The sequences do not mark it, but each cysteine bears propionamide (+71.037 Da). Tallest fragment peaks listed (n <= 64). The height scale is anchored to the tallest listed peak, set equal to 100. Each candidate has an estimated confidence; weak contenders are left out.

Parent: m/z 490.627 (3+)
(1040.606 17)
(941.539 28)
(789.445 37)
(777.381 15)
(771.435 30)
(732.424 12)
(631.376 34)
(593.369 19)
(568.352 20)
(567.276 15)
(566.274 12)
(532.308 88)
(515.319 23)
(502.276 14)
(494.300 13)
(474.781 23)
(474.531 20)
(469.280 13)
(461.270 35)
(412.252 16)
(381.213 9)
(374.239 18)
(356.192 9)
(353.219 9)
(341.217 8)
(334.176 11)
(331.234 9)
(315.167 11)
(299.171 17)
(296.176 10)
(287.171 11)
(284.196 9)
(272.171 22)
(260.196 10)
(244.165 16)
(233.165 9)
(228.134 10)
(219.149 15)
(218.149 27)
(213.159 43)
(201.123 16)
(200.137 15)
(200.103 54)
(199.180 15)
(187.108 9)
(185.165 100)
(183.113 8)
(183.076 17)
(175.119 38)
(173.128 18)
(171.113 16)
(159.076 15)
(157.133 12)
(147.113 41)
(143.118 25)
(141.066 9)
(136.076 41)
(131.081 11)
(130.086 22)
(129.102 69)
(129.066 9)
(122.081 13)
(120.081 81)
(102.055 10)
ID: LVAQVGIGTVASGVAK
How sure: very strong
Close rivals: none found
Modified residues: none
Theoretical neutral mass: 1468.8613 Da
Intensity explained: 58%
Bond coverage: 11 of 15
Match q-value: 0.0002
Protein: Glutamate synthase domain-containing protein (PANT1444_LOCUS3180, A0A7S0HEX5)
Observed mass: 1468.859 Da
Residues the ladder does not order: L1-V2, V5-I7, G13-V14
Peak assignments: 147.113 is y1, 218.149 is y2, 374.239 is y4, 461.270 is y5, 532.308 is y6, 631.376 is y7, 732.424 is y8, 789.445 is y9, 213.159 is b2, 284.196 is b3, 412.252 is b4, 129.102 is y1-18, 130.086 is y1-17, 201.123 is y2-17, 771.435 is y9-18, 941.539 is y11-18, 1040.606 is y12-18, 494.300 is b5-17, 185.165 is a2, 131.081 is int(GT-28), 141.066 is int(GT-18), 143.118 is int(VA-28), 159.076 is int(GT), 171.113 is int(VA), 200.103 is int(AQ), 228.134 is int(QV), 299.171 is int(VAQ), 315.167 is int(VASG), 356.192 is int(AQVG)

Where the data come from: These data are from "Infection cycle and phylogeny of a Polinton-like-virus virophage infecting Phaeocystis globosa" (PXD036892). The peptides result from digestion with trypsin. Fragmentation | HCD.